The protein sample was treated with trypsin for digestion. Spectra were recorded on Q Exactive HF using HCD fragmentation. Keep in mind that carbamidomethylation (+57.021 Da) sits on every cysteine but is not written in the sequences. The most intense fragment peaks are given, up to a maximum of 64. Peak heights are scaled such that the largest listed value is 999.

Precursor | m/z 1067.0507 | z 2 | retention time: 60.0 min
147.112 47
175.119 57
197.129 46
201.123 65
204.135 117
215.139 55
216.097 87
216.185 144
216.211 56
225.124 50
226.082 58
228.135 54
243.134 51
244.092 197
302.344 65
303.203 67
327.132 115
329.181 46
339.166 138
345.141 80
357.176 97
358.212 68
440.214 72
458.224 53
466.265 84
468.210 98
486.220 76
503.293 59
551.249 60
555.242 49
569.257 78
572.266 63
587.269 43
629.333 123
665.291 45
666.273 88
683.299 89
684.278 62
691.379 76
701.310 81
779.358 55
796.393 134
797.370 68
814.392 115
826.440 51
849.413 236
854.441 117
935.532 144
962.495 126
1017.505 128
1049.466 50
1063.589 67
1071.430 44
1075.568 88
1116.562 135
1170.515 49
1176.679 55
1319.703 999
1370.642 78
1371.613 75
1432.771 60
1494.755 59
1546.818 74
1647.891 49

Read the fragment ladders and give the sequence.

The 2+ precursor at m/z 1067.0507 corresponds to a neutral mass of 2132.087 Da.

y ions in order from the C-terminus, measured from water plus a proton (19.018):
y1 147.112: +128.094 = K
y2 204.135: +57.023 = G
y3 303.203: +99.068 = V
y4 466.265: +163.062 = Y
y5 629.333: +163.068 = Y
y7 849.413: +220.080 = perhaps G + Y (order unknown)
y8 962.495: +113.082 = L/I
y 1319.703: +357.208 = a stretch of undetermined residues
y 1432.771: +113.068 = L/I
y 1546.818: +114.047 = N
Gap from the last y ion to MH+: 586.28 = a stretch of undetermined residues

The b-ion series, read from the N-terminus, with a start of 1.007 (one proton):
b2 243.134: +242.127 = perhaps E + L/I, or K + N (order unknown)
b3 357.176: +114.042 = N
b4 486.220: +129.044 = E
b5 587.269: +101.049 = T
b6 701.310: +114.041 = N
b7 814.392: +113.082 = L/I

Sequence with mass gaps: <gap 242.127>NETNL<gap 357.208>L<gap 220.080>YYVGK. L is written for L/I.

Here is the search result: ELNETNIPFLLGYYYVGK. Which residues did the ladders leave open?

Gap 242.127 -> EL (242.127)
Gap 357.208 -> PFL (357.205)
Gap 220.080 -> GY (220.085)
The peptide's calculated mass is 2132.083 Da.

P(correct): 0.99
Marked peaks:
y11	1319.703
y7	849.413
internal-NE	244.092
b3-H2O	339.166
y8	962.495
y5	629.333
y2	204.135
internal-YY	327.132
b7	814.392
b4-H2O	468.210
b3	357.176
b6-H2O	683.299
internal-TN	216.097
y4	466.265
b6	701.310
internal-NET	345.141
b5-H2O	569.257
b4	486.220
internal-PFLLGY	691.379
y13	1546.818
b7-NH3	797.370
internal-IPF	358.212
y3	303.203
b6-NH3	684.278
y12	1432.771
internal-NE-H2O	226.082
a2	215.139
internal-LN	228.135
a4	458.224
b2	243.134
b2-H2O	225.124
y14	1647.891
y1	147.112
a3	329.181
b5	587.269